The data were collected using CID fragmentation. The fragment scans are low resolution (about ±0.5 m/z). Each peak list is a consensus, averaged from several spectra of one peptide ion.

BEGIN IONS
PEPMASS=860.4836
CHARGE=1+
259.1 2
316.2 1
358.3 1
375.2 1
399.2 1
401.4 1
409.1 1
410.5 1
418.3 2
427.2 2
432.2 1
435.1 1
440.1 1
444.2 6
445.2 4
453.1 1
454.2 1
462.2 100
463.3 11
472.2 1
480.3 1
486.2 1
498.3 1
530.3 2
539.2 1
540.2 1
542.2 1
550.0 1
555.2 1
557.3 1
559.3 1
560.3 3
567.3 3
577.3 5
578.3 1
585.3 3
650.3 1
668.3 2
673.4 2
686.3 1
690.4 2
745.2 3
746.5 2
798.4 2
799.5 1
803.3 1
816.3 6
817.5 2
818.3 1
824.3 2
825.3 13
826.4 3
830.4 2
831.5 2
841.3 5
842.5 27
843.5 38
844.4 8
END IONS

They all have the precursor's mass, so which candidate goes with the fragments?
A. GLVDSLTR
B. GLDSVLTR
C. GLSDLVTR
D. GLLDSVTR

The peptide is GLLDSVTR (D).

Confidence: 0.99
Annotated peaks: 462.2 y4; 463.3 y4 M+1; 567.3 b6-H2O; 577.3 y5; 578.3 y5 M+1; 842.5 precursor-H2O; 843.5 precursor-NH3